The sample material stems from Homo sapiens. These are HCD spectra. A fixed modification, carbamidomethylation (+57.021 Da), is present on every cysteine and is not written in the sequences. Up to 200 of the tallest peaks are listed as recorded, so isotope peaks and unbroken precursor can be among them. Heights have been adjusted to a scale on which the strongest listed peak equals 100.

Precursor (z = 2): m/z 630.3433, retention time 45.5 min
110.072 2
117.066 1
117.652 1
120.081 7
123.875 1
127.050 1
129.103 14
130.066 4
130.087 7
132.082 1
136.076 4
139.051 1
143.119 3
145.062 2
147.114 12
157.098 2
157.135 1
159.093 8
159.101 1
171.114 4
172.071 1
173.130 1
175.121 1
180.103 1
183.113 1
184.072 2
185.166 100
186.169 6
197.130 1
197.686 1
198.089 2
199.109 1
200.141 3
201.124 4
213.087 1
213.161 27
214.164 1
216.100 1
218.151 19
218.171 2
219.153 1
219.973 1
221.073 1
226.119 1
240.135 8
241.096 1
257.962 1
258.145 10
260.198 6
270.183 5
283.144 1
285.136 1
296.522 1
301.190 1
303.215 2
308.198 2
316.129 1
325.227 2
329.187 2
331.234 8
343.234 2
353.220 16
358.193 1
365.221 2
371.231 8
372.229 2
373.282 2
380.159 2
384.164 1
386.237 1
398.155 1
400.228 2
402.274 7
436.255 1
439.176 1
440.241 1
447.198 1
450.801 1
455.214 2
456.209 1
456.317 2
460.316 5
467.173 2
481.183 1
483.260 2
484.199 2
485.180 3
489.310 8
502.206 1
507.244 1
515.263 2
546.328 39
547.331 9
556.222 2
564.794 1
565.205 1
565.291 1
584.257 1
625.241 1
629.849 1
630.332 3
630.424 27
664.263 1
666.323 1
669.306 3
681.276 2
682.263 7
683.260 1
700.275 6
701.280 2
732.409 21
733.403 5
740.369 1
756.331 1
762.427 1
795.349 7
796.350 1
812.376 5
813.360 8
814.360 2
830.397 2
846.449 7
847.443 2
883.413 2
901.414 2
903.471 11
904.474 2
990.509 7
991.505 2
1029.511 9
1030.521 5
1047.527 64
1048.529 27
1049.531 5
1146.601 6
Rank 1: IVGSGNWGSAIAK
Confidence: very strong, 99%
Mods: none; Chemical formula: C56H90N16O17; Monoisotopic mass: 1258.6670 Da; Precursor mass error: +4.0 ppm; Cleavages seen: 12 of 12; Protein match: Glycerol-3-phosphate dehydrogenase [NAD(+)], cytoplasmic (GPD1, P21695); Observed mass: 1258.672 Da; Order taken from the database: none
Peak assignments: internal GS-CO (117.066), internal GS-H2O (127.050), y1-H2O (129.103), y1-NH3 (130.087), internal GS (145.062), y1 (147.114), internal VG (157.098), imm(W) (159.093), internal GN (172.071), a2 (185.166), a2 isotope (186.169), internal GSA-H2O (198.089), y2-H2O (200.141), y2-NH3 (201.124), b2 (213.161), b2 isotope (214.164), internal GSA (216.100), y2 (218.151), y2 isotope (219.153), b3 (270.183), internal GSGN (316.129), internal GSAI (329.187), y3 (331.234), y7-NH3^2 (358.193), y4 (402.274), y5 (489.310), y11-H2O^2 (515.263), y6 (546.328), y6 isotope (547.331), y12-H2O^2 (564.794), y12-NH3^2 (565.291), y7 (732.409), y8 (846.449), y9 (903.471), y9 isotope (904.474), y10 (990.509), y10 isotope (991.505), y11-H2O (1029.511), y11-H2O isotope (1030.521), y11 (1047.527), y11 isotope (1048.529), y11 2nd isotope (1049.531), y12 (1146.601)